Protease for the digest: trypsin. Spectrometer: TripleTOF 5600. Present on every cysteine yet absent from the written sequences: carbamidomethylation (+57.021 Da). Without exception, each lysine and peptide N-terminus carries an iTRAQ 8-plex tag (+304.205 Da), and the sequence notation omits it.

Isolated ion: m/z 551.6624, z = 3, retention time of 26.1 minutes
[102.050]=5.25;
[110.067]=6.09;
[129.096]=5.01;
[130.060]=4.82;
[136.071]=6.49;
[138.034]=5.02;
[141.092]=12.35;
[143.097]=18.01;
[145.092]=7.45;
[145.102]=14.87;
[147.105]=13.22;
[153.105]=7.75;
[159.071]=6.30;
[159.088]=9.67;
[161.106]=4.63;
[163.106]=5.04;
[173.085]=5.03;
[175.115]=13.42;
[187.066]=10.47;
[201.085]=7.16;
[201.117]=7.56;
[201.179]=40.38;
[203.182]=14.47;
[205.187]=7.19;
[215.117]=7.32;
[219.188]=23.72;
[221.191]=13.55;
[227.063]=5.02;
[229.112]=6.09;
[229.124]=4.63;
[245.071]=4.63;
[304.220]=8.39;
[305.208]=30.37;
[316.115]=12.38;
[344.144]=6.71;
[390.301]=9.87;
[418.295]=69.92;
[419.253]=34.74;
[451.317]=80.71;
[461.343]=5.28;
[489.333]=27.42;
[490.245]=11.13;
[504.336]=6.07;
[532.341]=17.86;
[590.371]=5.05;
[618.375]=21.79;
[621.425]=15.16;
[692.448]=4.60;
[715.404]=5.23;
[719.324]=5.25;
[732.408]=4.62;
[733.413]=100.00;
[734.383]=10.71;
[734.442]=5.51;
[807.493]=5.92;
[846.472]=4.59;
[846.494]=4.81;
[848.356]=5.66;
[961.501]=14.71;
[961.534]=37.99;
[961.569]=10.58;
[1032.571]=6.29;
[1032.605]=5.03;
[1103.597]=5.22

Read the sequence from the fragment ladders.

The 3+ precursor ion, m/z 551.6624, has neutral mass 1651.965 Da.

y series from the C-terminal end, starting value H2O + H+ (19.018):
y1 451.317: +432.299 = K(+304.21)
y3 621.425: +170.108 = a gap that could be A + V, or G + L/I
y4 692.448: +71.023 = A
y5 807.493: +115.045 = D
The last y ion falls 845.48 short of MH+, which corresponds to a stretch of undetermined residues

b-ion ladder, read starting at the N-terminus, from a single proton (1.007):
b1 418.295: +417.288 = L/I with the terminal +304.21
b2 489.333: +71.038 = A
b3 618.375: +129.042 = E
b4 733.413: +115.038 = D
b5 846.494: +113.081 = L/I
b6 961.501: +115.007 = D

So far the sequence reads LAEDLDA(170.108 Da)K, with masses in place of the unread parts. Read L as L or I.

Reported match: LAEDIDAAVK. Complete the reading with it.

Gap 170.108 -> AV (170.106)
Whole peptide: calculated 1651.961 Da, measured 1651.965.

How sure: 0.99
Annotated peaks:
451.32 y1 +K
621.43 y3 +AV
692.45 y4 +A
807.49 y5 +D
418.30 b1 +L
489.33 b2 +A
618.38 b3 +E
733.41 b4 +D
846.49 b5 +I
961.50 b6 +D
1032.57 b7 +A
1103.60 b8 +A
715.40 b4-H2O
390.30 a1
461.34 a2
590.37 a3
201.09 AE internal
316.12 AED internal
344.14 DID internal